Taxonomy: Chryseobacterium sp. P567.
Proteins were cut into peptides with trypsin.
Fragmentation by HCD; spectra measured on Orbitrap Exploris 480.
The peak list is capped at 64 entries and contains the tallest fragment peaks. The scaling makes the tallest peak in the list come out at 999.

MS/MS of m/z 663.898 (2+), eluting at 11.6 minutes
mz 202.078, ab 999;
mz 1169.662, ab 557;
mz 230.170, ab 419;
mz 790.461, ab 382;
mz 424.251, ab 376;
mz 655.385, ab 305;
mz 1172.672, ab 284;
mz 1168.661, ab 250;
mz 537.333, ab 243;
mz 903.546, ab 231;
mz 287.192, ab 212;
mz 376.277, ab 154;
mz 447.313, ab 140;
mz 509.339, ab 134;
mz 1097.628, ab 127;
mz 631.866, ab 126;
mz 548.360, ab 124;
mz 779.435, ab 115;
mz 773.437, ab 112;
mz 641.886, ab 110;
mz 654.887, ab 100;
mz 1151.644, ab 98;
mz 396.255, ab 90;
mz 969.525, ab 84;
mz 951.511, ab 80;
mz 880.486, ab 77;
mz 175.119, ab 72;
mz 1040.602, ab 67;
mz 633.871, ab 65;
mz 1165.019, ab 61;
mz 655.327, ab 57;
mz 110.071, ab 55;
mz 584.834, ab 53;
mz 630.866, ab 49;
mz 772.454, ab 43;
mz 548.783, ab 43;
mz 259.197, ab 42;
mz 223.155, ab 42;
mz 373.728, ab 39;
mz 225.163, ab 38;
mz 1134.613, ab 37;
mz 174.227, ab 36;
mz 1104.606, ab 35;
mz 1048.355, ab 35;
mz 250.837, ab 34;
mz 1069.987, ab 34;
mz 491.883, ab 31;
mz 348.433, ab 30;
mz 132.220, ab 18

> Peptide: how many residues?
8 amino acid residues.

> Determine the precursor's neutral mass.
1325.781 Da = 2 × (m/z − 1.00728).

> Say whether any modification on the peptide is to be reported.
Yes, the following: a TMT 6/10/11-plex tag on the N-terminus and a TMT 6/10/11-plex tag on K8.

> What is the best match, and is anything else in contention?
(tmt)-GHIQNTAK(tmt)
P(correct): 0.99

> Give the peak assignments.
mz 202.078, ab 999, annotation ?;
mz 1169.662, ab 557, annotation ?;
mz 230.170, ab 419, annotation cleaved tag;
mz 790.461, ab 382, annotation y5;
mz 424.251, ab 376, annotation b2;
mz 655.385, ab 305, annotation prec-NH3²⁺;
mz 1172.672, ab 284, annotation ?;
mz 1168.661, ab 250, annotation ?;
mz 537.333, ab 243, annotation b3;
mz 903.546, ab 231, annotation y6;
mz 287.192, ab 212, annotation b1;
mz 376.277, ab 154, annotation y1;
mz 447.313, ab 140, annotation y2;
mz 509.339, ab 134, annotation a3;
mz 1097.628, ab 127, annotation ?;
mz 631.866, ab 126, annotation ?;
mz 548.360, ab 124, annotation y3;
mz 779.435, ab 115, annotation b5;
mz 773.437, ab 112, annotation y5-NH3;
mz 641.886, ab 110, annotation ?;
mz 654.887, ab 100, annotation prec-H2O²⁺;
mz 1151.644, ab 98, annotation ?;
mz 396.255, ab 90, annotation a2;
mz 969.525, ab 84, annotation ?;
mz 951.511, ab 80, annotation b7;
mz 880.486, ab 77, annotation b6;
mz 175.119, ab 72, annotation ?;
mz 1040.602, ab 67, annotation y7;
mz 633.871, ab 65, annotation ?;
mz 1165.019, ab 61, annotation ?;
mz 655.327, ab 57, annotation ?;
mz 110.071, ab 55, annotation imm H;
mz 584.834, ab 53, annotation ?;
mz 630.866, ab 49, annotation ?;
mz 772.454, ab 43, annotation y5-H2O;
mz 548.783, ab 43, annotation ?;
mz 259.197, ab 42, annotation a1;
mz 223.155, ab 42, annotation ?;
mz 373.728, ab 39, annotation ?;
mz 225.163, ab 38, annotation ?;
mz 1134.613, ab 37, annotation ?;
mz 174.227, ab 36, annotation ?;
mz 1104.606, ab 35, annotation ?;
mz 1048.355, ab 35, annotation ?;
mz 250.837, ab 34, annotation ?;
mz 1069.987, ab 34, annotation ?;
mz 491.883, ab 31, annotation ?;
mz 348.433, ab 30, annotation ?;
mz 132.220, ab 18, annotation ?